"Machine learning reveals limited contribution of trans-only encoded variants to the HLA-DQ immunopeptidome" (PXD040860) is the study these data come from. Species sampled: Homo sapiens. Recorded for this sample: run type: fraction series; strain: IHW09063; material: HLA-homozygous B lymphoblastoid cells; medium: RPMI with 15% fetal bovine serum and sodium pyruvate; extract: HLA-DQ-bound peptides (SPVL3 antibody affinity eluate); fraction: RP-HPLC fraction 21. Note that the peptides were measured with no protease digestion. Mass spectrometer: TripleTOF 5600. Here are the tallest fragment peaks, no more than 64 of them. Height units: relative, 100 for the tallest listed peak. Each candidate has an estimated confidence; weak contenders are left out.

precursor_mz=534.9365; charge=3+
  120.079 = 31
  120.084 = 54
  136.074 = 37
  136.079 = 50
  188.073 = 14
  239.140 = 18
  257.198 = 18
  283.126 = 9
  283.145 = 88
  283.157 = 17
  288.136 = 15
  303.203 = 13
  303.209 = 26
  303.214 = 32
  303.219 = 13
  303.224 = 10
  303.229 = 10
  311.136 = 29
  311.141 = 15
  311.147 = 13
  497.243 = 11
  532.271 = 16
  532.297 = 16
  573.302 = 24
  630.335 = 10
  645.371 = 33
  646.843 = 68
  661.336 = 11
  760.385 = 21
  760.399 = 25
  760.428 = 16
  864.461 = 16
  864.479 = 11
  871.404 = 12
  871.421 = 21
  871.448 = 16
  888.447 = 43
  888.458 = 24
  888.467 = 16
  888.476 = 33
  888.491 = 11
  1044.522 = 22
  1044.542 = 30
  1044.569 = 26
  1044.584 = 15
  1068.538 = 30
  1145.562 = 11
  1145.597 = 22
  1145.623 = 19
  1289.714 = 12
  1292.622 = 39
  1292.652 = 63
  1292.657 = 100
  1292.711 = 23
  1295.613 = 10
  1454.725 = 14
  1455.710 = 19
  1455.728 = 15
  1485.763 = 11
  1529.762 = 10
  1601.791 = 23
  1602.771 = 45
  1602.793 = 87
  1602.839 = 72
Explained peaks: y2+ +KR at 303.214 | y5+ +IND at 645.371 | y6+ +D at 760.399 | y7+ +Q at 888.458 | y9+ +GV at 1044.542 | y10+ +T at 1145.597 | y10++ at 573.302 | y11+ +F at 1292.657 | y11++ at 646.843 | y12+ +Y at 1455.728 | b2+ +FY at 311.141 | a2+ at 283.145 | parent+ at 1602.793 | immonium F at 120.079 | immonium Y at 136.074
Peptide call: FYFTGVQDINDKR
Chance of being right: 99%
Other contenders: none
Modifications: none | Calculated mass: 1601.7838 Da | Error: +2.4 ppm | Intensity explained: 37% | Bond coverage: 8 of 12 | Protein match: Tartrate-resistant acid phosphatase type 5 (ACP5, P13686) | Residues: 73-85 | Organism: Homo sapiens | Observed mass: 1601.788 Da | Order not fixed by the main ion series: G5-V6, I9-D11, K12-R13